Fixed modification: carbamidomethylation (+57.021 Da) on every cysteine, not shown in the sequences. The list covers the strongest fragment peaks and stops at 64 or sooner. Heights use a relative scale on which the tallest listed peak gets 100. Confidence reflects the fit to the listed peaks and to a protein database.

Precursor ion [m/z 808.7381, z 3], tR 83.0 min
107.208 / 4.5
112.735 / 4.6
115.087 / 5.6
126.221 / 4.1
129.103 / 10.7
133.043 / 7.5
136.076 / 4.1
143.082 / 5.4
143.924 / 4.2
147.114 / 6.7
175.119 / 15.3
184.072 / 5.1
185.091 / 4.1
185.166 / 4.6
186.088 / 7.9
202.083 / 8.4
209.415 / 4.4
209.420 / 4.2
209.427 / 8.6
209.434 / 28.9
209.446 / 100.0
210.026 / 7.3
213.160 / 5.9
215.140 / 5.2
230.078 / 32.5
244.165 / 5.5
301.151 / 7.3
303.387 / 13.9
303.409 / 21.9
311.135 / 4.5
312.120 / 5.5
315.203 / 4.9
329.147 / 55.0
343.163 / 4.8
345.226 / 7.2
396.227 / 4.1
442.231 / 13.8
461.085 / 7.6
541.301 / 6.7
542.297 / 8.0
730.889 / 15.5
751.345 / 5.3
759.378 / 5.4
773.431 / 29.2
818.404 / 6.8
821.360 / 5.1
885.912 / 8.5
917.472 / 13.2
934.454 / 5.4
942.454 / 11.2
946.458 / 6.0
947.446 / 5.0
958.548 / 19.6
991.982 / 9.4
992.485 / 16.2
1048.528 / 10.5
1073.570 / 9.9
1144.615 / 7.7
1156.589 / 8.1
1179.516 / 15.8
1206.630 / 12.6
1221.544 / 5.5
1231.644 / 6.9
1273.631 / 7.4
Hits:
1. NDVIVLCDTYSADGKPTASNKR: confident
Precursor error: +7.2 ppm | Bonds covered: 11 of 21 | Protein's organism: Drosophila melanogaster | Precursor neutral mass: 2423.192 Da | Order taken from the database: N1-D2, C7-Y10, G14-K15, P16-K21
What each peak is:
* 133.04 = imm. C(cam)
* 136.08 = imm. Y
* 175.12 = y_1
* 202.08 = a_2
* 230.08 = b_2
* 301.15 = a_3
* 311.14 = b_3-H2O
* 312.12 = b_3-NH3
* 329.15 = b_3
* 442.23 = b_4
* 541.30 = b_5
* 773.43 = y_7
* 885.91 = y_16^2+
* 942.45 = y_17^2+
* 958.55 = y_9
* 991.98 = y_18^2+
* 992.49 = y_18^2+ isotope
* 1048.53 = y_19^2+
* 1073.57 = y_10
* 1144.62 = y_11
* 1231.64 = y_12

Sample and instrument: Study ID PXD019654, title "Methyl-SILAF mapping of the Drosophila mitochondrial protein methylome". Organism of origin: Drosophila melanogaster. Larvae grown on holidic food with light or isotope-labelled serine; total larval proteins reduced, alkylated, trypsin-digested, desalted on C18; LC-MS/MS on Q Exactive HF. Protein cleavage by trypsin. Dissociation method: HCD.